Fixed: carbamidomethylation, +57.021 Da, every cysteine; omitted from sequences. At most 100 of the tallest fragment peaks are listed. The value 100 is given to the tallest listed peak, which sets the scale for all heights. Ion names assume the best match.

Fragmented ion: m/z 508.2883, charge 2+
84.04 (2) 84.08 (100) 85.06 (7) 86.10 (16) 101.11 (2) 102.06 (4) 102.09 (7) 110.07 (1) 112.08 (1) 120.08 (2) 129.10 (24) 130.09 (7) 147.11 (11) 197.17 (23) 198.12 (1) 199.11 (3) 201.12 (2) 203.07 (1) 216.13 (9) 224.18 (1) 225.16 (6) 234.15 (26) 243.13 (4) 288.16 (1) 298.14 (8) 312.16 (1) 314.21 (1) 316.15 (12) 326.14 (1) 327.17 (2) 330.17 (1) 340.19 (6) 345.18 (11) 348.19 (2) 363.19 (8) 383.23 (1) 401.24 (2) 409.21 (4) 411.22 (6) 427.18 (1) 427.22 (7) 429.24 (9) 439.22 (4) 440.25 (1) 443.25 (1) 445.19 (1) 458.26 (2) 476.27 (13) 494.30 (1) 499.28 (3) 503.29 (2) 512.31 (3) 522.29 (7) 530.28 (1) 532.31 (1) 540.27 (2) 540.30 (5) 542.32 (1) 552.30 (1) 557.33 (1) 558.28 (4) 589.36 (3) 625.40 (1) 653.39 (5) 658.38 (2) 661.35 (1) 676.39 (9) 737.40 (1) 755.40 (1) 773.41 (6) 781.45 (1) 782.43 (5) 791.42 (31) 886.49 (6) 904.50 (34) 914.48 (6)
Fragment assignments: {"147.11": "y1", "476.27": "y4", "589.36": "y5", "676.39": "y6", "340.19": "b3", "427.22": "b4", "540.30": "b5", "129.10": "y1-H2O", "130.09": "y1-NH3", "458.26": "y4-H2O", "658.38": "y6-H2O", "409.21": "b4-H2O", "522.29": "b5-H2O", "112.08": "a1", "225.16": "a2", "512.31": "a5", "499.28": "prec-H2O++", "84.04": "Imm-E-H2O", "84.08": "Imm-K-NH3", "86.10": "Imm-L/I", "101.11": "Imm-K", "102.06": "Imm-E"}
Rank 1: (ac)-PISSISELK
Match probability: 99%
PTMs: acetylation on the N-terminus | Precursor mass error: +2.3 ppm | Explained intensity: 46% | Neutral mass: 1014.562 Da | Order not fixed by the main ion series: P1-S3, S6-L8

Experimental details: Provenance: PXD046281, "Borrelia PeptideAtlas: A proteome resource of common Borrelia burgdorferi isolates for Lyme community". The sample was prepared from Borreliella burgdorferi. Sample conditions: run type: fraction series; strain: B31-5A4; extract: total proteome, high pH reversed-phase fractionation; fraction: fraction 13.